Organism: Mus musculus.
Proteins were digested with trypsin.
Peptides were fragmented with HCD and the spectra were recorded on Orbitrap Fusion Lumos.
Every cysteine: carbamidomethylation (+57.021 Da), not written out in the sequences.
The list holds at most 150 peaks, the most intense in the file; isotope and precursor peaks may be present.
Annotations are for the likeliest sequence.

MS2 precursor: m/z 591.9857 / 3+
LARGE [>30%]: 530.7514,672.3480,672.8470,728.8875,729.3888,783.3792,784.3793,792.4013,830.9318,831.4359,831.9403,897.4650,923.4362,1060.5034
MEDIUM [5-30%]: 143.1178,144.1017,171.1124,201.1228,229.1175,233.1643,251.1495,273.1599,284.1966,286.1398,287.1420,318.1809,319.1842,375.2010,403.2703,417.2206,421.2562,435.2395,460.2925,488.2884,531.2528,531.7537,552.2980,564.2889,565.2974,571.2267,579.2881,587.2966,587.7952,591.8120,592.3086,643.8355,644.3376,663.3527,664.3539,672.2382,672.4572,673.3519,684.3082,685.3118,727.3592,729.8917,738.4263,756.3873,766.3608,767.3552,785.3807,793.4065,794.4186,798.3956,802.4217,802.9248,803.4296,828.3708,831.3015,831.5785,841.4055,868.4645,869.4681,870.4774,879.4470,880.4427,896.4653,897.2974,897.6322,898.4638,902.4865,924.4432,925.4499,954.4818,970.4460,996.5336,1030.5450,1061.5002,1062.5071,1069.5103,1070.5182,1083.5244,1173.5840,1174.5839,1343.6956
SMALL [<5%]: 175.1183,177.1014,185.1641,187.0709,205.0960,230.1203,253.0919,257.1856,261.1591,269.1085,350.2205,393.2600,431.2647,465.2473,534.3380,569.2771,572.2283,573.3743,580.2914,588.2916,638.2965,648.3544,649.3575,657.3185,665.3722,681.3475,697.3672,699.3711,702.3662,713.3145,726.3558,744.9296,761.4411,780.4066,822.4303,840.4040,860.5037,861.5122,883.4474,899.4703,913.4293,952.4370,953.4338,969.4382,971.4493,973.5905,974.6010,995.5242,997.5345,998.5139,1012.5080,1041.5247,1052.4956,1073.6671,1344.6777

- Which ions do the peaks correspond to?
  {"175.1183": "y1", "417.2206": "y3", "564.2889": "y4", "663.3527": "y5", "792.4013": "y6", "923.4362": "y7", "1060.5034": "y8", "530.7514": "y8 2+", "1173.5840": "y9", "587.2966": "y9 2+", "643.8355": "y10 2+", "1343.6956": "y11", "672.3480": "y11 2+", "728.8875": "y12 2+", "802.4217": "y13 2+", "830.9318": "y14 2+", "171.1124": "b2", "318.1809": "b3", "431.2647": "b4", "488.2884": "b5", "822.4303": "y14-NH3 2+", "143.1178": "a2", "403.2703": "a4", "460.2925": "a5", "177.1014": "internal GF-CO", "201.1228": "internal EV-CO", "205.0960": "internal GF", "229.1175": "internal EV", "233.1643": "internal FL-CO", "251.1495": "internal LH", "261.1591": "internal FL", "269.1085": "internal HM", "284.1966": "internal LGL", "375.2010": "internal GFLG", "421.2562": "internal GLLH", "230.1203": "internal EV 13C", "319.1842": "b3 13C", "531.2528": "y8 2+ 13C", "531.7537": "y8 2+ 13C2", "565.2974": "y4 13C", "587.7952": "y9 2+ 13C", "588.2916": "y9 2+ 13C2", "644.3376": "y10 2+ 13C", "664.3539": "y5 13C", "672.8470": "y11 2+ 13C", "673.3519": "y11 2+ 13C2", "729.3888": "y12 2+ 13C", "729.8917": "y12 2+ 13C2", "793.4065": "y6 13C", "802.9248": "y13 2+ 13C", "803.4296": "y13 2+ 13C2", "831.4359": "y14 2+ 13C", "831.9403": "y14 2+ 13C2", "924.4432": "y7 13C", "925.4499": "y7 13C2", "1061.5002": "y8 13C", "1062.5071": "y8 13C2", "1174.5839": "y9 13C"}

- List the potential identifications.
  LGFLGLLHMEVFNQR
P(correct): 0.99
Probably mixed in: KPDPMCVFTYVQSLYNHLR/4 at m/z 592.80, with b5 569.2771, y5 702.3662, b7 828.3708, y7 902.4865, y8 1030.5450